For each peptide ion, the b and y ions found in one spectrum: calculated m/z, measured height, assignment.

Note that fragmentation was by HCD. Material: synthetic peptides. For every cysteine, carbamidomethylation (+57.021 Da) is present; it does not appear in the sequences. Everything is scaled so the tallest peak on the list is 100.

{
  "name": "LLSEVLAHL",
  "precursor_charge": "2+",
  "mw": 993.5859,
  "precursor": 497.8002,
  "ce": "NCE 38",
  "mass_to_charge": [132.102, 227.175, 269.161, 314.207, 340.198, 341.200, 453.282, 552.350, 681.393, 768.425, 863.499, 881.509],
  "rel_int": [29, 21, 100, 3, 39, 3, 18, 14, 5, 29, 3, 6],
  "label": ["y1", "b2", "y2", "b3", "y3", "y6^2+", "y4", "y5", "y6", "y7", "b8", "y8"]
}

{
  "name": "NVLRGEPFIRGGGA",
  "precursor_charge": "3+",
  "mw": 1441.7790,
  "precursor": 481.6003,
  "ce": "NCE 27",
  "mass_to_charge": [147.076, 214.119, 335.188, 383.714, 387.716, 417.220, 530.305, 558.799, 615.341, 620.352, 664.875, 669.368, 677.373, 774.426],
  "rel_int": [2, 9, 3, 2, 32, 9, 27, 3, 100, 3, 11, 19, 20, 12],
  "label": ["y2", "b2", "b6^2+", "b7^2+", "y8^2+", "y5", "y6", "y11^2+", "y12^2+", "b11^2+", "y13^2+", "b6", "y7", "y8"]
}

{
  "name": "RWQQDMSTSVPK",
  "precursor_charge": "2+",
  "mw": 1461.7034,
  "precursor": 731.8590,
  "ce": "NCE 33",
  "mass_to_charge": [147.113, 244.166, 343.188, 343.234, 423.190, 430.266, 466.706, 471.246, 599.305, 618.346, 714.332, 749.386, 845.372, 932.404, 1033.452, 1120.484, 1219.552, 1306.610],
  "rel_int": [13, 100, 1, 3, 2, 1, 5, 2, 3, 1, 18, 1, 7, 5, 3, 18, 38, 1],
  "label": ["y1", "y2", "b2", "y3", "b6^2+", "y4", "b7^2+", "b3", "b4", "y6", "b5", "y7", "b6", "b7", "b8", "b9", "b10", "y11"]
}

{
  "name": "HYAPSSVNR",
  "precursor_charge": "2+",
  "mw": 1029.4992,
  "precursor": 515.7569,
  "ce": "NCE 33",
  "mass_to_charge": [175.119, 301.130, 330.177, 365.696, 372.167, 562.294, 659.347, 730.384, 893.448],
  "rel_int": [6, 61, 7, 2, 11, 2, 55, 100, 56],
  "label": ["y1", "b2", "y6^2+", "y7^2+", "b3", "y5", "y6", "y7", "y8"]
}

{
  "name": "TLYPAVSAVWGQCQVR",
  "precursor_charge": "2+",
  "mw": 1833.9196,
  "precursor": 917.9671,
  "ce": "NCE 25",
  "mass_to_charge": [175.119, 215.139, 378.202, 402.246, 475.255, 546.292, 562.277, 645.361, 690.335, 729.370, 732.393, 747.357, 803.430, 810.901, 902.498, 933.436, 1032.504, 1103.542, 1145.599, 1190.573, 1289.642, 1360.679, 1457.732, 1620.795],
  "rel_int": [8, 17, 9, 1, 1, 4, 5, 10, 4, 100, 3, 30, 3, 48, 6, 44, 18, 15, 1, 48, 12, 6, 39, 3],
  "label": ["y1", "b2", "b3", "y3", "b4", "b5", "y4", "b6", "y5", "y13^2+", "b7", "y6", "b8", "y14^2+", "b9", "y7", "y8", "y9", "b11", "y10", "y11", "y12", "y13", "y14"]
}

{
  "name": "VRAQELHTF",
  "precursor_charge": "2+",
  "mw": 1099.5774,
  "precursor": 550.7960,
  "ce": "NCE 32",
  "mass_to_charge": [166.086, 256.177, 267.134, 292.661, 327.214, 349.203, 404.193, 417.733, 455.272, 468.257, 517.277, 584.315, 697.399, 834.458, 845.415],
  "rel_int": [14, 2, 21, 3, 1, 1, 8, 59, 4, 55, 2, 47, 100, 29, 2],
  "label": ["y1", "b2", "y2", "b5^2+", "b3", "b6^2+", "y3", "b7^2+", "b4", "b8^2+", "y4", "b5", "b6", "b7", "y7"]
}

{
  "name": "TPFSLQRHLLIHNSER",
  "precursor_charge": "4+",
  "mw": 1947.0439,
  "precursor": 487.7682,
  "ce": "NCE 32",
  "mass_to_charge": [175.119, 199.108, 321.651, 323.175, 378.193, 391.194, 434.735, 468.260, 491.277, 505.237, 505.955, 534.966, 540.801, 559.807, 583.988, 597.343, 616.339, 642.295, 701.887, 755.379, 758.429, 801.945, 868.464, 875.479],
  "rel_int": [21, 11, 25, 8, 7, 14, 4, 3, 7, 36, 9, 57, 5, 3, 100, 8, 39, 27, 5, 13, 9, 17, 8, 10],
  "label": ["y1", "b2", "y5^2+", "b8^3+", "y6^2+", "y3", "y7^2+", "y11^3+", "y8^2+", "y4", "y12^3+", "y13^3+", "b9^2+", "y9^2+", "y14^3+", "b10^2+", "y15^3+", "y5", "y11^2+", "y6", "y12^2+", "y13^2+", "y7", "y14^2+"]
}

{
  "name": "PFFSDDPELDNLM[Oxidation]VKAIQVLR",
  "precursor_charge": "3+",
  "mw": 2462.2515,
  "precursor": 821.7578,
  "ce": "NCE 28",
  "mass_to_charge": [175.119, 245.128, 288.203, 387.271, 392.197, 414.277, 463.811, 479.229, 515.330, 537.329, 593.871, 594.256, 628.414, 650.892, 699.451, 708.406, 709.283, 764.948, 827.546, 829.469, 877.995, 918.430, 926.615, 935.509, 993.022, 1036.538, 1048.462, 1073.650, 1110.073, 1163.489, 1183.607, 1277.532, 1300.777, 1390.616, 1415.804],
  "rel_int": [5, 76, 3, 3, 24, 2, 1, 7, 6, 4, 2, 15, 5, 11, 15, 7, 29, 7, 11, 3, 100, 1, 6, 23, 18, 39, 2, 3, 59, 3, 11, 2, 2, 1, 2],
  "label": ["y1", "b2", "y2", "y3", "b3", "y7^2+", "y8^2+", "b4", "y4", "y9^2+", "y10^2+", "b5", "y5", "y11^2+", "y6", "y12^2+", "b6", "y13^2+", "y7", "y14^2+", "y15^2+", "b16^2+", "y8", "y16^2+", "y17^2+", "y18^2+", "b9", "y9", "y19^2+", "b10", "y20^2+", "b11", "y11", "b12", "y12"]
}

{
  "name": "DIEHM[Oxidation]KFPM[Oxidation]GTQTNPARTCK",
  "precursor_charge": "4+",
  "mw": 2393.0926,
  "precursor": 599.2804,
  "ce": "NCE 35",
  "mass_to_charge": [147.113, 229.118, 307.143, 366.695, 385.679, 408.191, 423.716, 440.530, 459.213, 474.240, 493.234, 495.220, 507.739, 538.269, 542.257, 564.292, 581.257, 588.793, 617.304, 633.967, 635.329, 642.255, 660.292, 679.654, 690.822, 724.321, 732.382, 739.348, 770.350, 846.425, 917.419, 947.473, 1075.531],
  "rel_int": [79, 36, 9, 81, 2, 10, 8, 3, 10, 9, 40, 19, 3, 11, 14, 15, 4, 7, 23, 4, 14, 7, 11, 4, 6, 6, 100, 20, 9, 16, 6, 12, 5],
  "label": ["y1", "b2", "y2", "y6^2+", "b6^2+", "y3", "y7^2+", "b11^3+", "b7^2+", "y8^2+", "y13^3+", "b4", "b8^2+", "y9^2+", "y14^3+", "y4", "b9^2+", "y10^2+", "y11^2+", "y16^3+", "y5", "b5", "b11^2+", "y17^3+", "y12^2+", "b12^2+", "y6", "y13^2+", "b6", "y7", "b7", "y8", "y9"]
}

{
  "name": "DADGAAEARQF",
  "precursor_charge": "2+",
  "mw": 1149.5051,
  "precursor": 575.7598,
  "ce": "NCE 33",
  "mass_to_charge": [166.086, 187.071, 294.145, 302.098, 325.666, 359.120, 361.185, 396.704, 425.214, 430.157, 450.246, 482.728, 493.220, 501.194, 518.246, 521.283, 630.237, 650.326, 721.363, 792.400, 849.421, 857.375, 964.448, 985.433],
  "rel_int": [7, 66, 4, 24, 1, 26, 2, 1, 1, 17, 14, 1, 1, 4, 1, 60, 1, 55, 100, 23, 40, 4, 30, 1],
  "label": ["y1", "b2", "y2", "b3", "y5^2+", "b4", "y6^2+", "y7^2+", "y8^2+", "b5", "y3", "y9^2+", "b10^2+", "b6", "y10^2+", "y4", "b7", "y5", "y6", "y7", "y8", "b9", "y9", "b10"]
}

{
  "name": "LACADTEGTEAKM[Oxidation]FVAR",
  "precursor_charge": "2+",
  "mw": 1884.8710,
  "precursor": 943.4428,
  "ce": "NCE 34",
  "mass_to_charge": [175.119, 185.128, 246.156, 345.159, 492.293, 531.223, 678.335, 735.848, 771.367, 838.460, 851.382, 886.901, 967.503, 1068.551, 1125.572, 1254.615, 1355.662, 1470.689, 1541.726],
  "rel_int": [71, 29, 31, 100, 37, 19, 19, 23, 29, 41, 24, 26, 22, 24, 81, 34, 52, 47, 22],
  "label": ["y1", "b2", "y2", "b3", "y4", "b5", "y12^2+", "y13^2+", "y14^2+", "y7", "y15^2+", "y16^2+", "y8", "y9", "y10", "y11", "y12", "y13", "y14"]
}

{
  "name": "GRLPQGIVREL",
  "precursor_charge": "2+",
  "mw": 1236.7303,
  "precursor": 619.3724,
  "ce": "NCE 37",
  "mass_to_charge": [132.102, 214.130, 261.145, 305.177, 327.214, 361.719, 417.246, 424.267, 456.269, 489.304, 512.811, 516.314, 552.325, 553.825, 590.862, 609.347, 629.398, 686.420, 722.431, 814.478, 821.499, 911.531, 1024.615],
  "rel_int": [7, 41, 1, 3, 14, 4, 8, 1, 33, 28, 4, 9, 10, 12, 5, 25, 4, 32, 33, 16, 19, 100, 32],
  "label": ["y1", "b2", "y2", "b6^2+", "b3", "b7^2+", "y3", "b4", "y8^2+", "b9^2+", "y9^2+", "y4", "b5", "b10^2+", "y10^2+", "b6", "y5", "y6", "b7", "y7", "b8", "y8", "y9"]
}